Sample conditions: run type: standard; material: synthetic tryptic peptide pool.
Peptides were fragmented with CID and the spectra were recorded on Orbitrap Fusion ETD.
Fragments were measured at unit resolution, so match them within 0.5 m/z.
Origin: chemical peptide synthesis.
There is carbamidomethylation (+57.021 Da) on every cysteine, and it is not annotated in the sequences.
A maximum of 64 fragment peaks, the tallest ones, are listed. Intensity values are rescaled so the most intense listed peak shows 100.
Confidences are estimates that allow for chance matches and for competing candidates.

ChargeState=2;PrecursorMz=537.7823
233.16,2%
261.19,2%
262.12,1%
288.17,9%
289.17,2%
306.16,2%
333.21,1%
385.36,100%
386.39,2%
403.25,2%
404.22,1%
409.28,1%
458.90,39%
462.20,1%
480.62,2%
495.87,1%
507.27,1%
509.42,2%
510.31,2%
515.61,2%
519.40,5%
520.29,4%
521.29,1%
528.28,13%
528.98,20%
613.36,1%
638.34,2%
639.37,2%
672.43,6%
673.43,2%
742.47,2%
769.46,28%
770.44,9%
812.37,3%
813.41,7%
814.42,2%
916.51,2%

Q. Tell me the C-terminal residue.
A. R, arginine.

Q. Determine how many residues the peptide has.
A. The peptide has 10 residues.

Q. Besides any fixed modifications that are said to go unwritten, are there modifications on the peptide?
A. No, none to report.

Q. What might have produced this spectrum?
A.
1. ASFPPLETGR (confident, 99%)

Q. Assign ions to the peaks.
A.
288.17,b3-H2O
385.36,y7++
458.90,y8++
528.98,precursor-H2O++
672.43,y6
673.43,y6 iso1
742.47,b7
769.46,y7
770.44,y7 iso1

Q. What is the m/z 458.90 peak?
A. The ion observed at m/z 458.90 is y8++. It represents the last 8 residues (FPPLETGR), charge 2+.

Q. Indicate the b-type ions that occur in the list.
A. b7.